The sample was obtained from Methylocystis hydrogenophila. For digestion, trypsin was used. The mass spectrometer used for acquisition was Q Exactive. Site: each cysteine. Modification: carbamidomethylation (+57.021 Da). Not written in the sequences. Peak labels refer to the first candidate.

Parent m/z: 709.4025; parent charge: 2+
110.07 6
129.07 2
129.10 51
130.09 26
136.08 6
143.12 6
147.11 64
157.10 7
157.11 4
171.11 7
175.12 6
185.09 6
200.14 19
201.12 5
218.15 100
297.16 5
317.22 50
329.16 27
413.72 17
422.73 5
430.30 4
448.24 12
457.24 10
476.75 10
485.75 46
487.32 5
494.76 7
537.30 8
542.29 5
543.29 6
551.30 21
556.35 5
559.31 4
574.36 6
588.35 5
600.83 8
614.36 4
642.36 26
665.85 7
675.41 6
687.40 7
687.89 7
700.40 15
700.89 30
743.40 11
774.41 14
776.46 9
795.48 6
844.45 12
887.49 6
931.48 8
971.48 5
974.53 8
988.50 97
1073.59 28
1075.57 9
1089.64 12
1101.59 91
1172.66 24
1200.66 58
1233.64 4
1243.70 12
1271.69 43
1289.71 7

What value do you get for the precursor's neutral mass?
That works out to 1416.790 Da: (m/z − 1.00728) × 2.

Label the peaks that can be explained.
218.15: y(2)
988.50: b(10)
1101.59: b(11)
147.11: y(1)
1200.66: b(12)
129.10: y(1)-H2O
317.22: y(3)
485.75: b(10)-H2O++
1271.69: b(13)
700.89: prec-NH3++
1073.59: a(11)
329.16: b(3)
130.09: y(1)-NH3
642.36: b(6)
1172.66: a(12)
551.30: b(11)++
200.14: y(2)-H2O
413.72: b(8)-H2O++
700.40: prec-H2O++
1089.64: y(11)
844.45: b(8)
1243.70: a(13)
743.40: b(7)
457.24: b(9)-H2O++
776.46: y(8)
931.48: b(9)
600.83: b(12)++
171.11: int GI
494.76: b(10)++
574.36: y(6)
543.29: b(5)
143.12: int GI-CO
675.41: y(7)
487.32: y(5)
201.12: y(2)-NH3
971.48: b(10)-NH3
422.73: b(8)++
556.35: y(6)-H2O
542.29: b(11)-H2O++
430.30: y(4)
614.36: a(6)

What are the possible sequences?
RGDTLVTTSGIVAK
Conf.: 0.99

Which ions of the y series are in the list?
y1, y2, y3, y4, y5, y6, y7, y8 and y11.

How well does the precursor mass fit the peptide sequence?
The expected m/z is 709.4041, making the error -2.3 ppm.